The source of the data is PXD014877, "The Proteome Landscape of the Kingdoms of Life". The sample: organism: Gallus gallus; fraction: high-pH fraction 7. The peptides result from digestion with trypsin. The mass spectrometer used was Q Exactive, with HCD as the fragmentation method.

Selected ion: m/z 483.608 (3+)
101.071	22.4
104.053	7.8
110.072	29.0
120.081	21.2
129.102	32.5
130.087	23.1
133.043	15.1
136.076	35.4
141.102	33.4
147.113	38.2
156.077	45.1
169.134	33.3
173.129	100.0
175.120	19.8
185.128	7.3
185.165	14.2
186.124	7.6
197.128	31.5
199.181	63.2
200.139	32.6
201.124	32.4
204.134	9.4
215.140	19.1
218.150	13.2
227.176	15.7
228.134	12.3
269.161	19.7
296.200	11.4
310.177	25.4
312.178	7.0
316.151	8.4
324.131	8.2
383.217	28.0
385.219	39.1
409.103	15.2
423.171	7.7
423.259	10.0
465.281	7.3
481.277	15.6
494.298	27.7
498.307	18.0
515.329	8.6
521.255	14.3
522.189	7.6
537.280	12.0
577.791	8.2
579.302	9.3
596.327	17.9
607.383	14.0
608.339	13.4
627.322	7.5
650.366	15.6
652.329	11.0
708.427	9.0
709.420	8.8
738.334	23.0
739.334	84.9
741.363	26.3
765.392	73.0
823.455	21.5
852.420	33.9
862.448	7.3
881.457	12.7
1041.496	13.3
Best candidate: (+57.02)-KQALQDTLALYK
Confidence in the match: toss-up, 45%
Not ruled out: K(+57.02)QALQDTLALYK [toss-up, 45%]
The doubt is over which residue is modified.
Precursor neutral mass: 1447.802 Da
What each peak is for the leading candidate: 147.113 (y1 +K); 310.177 (y2 +Y); 423.259 (y3 +L); 494.298 (y4 +A); 607.383 (y5 +L); 708.427 (y6 +T); 823.455 (y7 +D); 186.124 (b1 +(+57.02)-K); 385.219 (b3 +QA); 498.307 (b4 +L); 129.102 (y1-H2O); 130.087 (y1-NH3); 481.277 (b4-NH3); 101.071 (immonium Q); 136.076 (immonium Y)